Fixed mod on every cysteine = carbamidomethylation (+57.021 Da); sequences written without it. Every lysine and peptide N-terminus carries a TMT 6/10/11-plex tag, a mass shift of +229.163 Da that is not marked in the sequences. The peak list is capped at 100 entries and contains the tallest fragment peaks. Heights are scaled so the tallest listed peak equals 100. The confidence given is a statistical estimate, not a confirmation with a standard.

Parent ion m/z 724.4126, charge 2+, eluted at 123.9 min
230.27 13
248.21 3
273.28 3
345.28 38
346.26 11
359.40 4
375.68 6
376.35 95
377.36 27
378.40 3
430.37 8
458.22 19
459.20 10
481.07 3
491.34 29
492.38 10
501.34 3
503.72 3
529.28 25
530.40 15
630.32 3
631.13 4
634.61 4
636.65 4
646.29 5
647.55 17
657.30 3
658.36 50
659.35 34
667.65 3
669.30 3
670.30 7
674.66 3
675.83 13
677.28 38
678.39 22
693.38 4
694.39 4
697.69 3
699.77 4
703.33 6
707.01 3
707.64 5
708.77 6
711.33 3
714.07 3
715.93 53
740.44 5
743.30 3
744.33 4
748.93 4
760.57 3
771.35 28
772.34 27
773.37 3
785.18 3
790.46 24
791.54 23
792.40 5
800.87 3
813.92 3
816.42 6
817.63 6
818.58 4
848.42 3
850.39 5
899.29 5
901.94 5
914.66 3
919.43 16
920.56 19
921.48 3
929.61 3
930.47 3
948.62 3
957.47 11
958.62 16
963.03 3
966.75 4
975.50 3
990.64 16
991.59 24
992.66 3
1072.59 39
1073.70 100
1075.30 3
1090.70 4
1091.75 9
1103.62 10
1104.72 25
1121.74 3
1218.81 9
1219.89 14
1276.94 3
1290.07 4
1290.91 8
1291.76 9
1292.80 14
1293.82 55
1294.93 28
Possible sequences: {"DLAELWDK": "99%"}
Calculated mass: 1446.8124 Da; Precursor mass error: -1.2 ppm; Bonds covered: 7 of 7; From protein: E3 ubiquitin-protein ligase HERC2 (PAPYR_6903, A0ABQ8UH86); Species: Paratrimastix pyriformis; Observed mass: 1446.811 Da; Order not shown by the fragments: none
Fragment assignments: 345.28 -> b1, 376.35 -> y1, 377.36 -> y1 13C, 430.37 -> a2, 458.22 -> b2, 491.34 -> y2, 492.38 -> y2 13C, 501.34 -> a3, 529.28 -> b3, 658.36 -> b4, 677.28 -> y3, 678.39 -> y3 13C, 771.35 -> b5, 790.46 -> y4, 919.43 -> y5, 957.47 -> b6, 990.64 -> y6, 1072.59 -> b7, 1103.62 -> y7

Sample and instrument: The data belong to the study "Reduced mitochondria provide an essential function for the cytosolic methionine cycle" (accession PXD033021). Sample from Paratrimastix pyriformis. The protein sample was treated with trypsin for digestion. Note that the data were acquired on Orbitrap Fusion with CID fragmentation. Fragments were measured at unit resolution, so match them within 0.5 m/z.